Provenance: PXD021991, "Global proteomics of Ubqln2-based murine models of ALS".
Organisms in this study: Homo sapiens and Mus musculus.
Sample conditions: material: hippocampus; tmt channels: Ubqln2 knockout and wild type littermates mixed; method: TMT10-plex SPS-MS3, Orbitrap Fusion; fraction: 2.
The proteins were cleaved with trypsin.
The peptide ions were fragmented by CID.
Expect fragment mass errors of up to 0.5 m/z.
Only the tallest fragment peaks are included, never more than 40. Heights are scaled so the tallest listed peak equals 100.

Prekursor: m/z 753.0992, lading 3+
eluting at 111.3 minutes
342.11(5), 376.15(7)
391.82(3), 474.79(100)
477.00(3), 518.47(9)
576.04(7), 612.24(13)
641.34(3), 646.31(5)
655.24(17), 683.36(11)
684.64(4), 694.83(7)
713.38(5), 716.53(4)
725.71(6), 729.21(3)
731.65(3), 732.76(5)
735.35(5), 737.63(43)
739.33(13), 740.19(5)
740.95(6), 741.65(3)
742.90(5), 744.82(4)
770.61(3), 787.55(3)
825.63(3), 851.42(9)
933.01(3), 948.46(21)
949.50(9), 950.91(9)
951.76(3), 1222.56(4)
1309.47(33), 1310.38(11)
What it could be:
1. [TMT6plex]-ADIPLPEGEASPPAPPLK[TMT6plex] 0.90
Mods: a TMT 6/10/11-plex tag on the N-terminus and a TMT 6/10/11-plex tag on K18
Molecular formula: C98[13C]8H171N21[15N]2O30
Error: -0.6 ppm
Explained intensity: 66%
Bond coverage: 6 of 17
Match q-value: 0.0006
Order taken from the database: A1-L5, P6-A10, P13-A14, P15-L17
Assigned peaks:
342.11(5) [y4^2+], 376.15(7) [y1]
391.82(3) [unknown], 474.79(100) [y7^2+]
477.00(3) [unknown], 518.47(9) [y8^2+]
576.04(7) [unknown], 612.24(13) [b10^2+]
641.34(3) [unknown], 646.31(5) [unknown]
655.24(17) [b11^2+], 683.36(11) [y4]
684.64(4) [unknown], 694.83(7) [b12-H2O^2+]
713.38(5) [unknown], 716.53(4) [unknown]
725.71(6) [unknown], 729.21(3) [unknown]
731.65(3) [unknown], 732.76(5) [unknown]
735.35(5) [unknown], 737.63(43) [unknown]
739.33(13) [b5], 740.19(5) [b5 isotope]
740.95(6) [unknown], 741.65(3) [unknown]
742.90(5) [unknown], 744.82(4) [unknown]
770.61(3) [unknown], 787.55(3) [unknown]
825.63(3) [unknown], 851.42(9) [y6]
933.01(3) [unknown], 948.46(21) [y7]
949.50(9) [y7 isotope], 950.91(9) [unknown]
951.76(3) [unknown], 1222.56(4) [b10]
1309.47(33) [b11], 1310.38(11) [b11 isotope]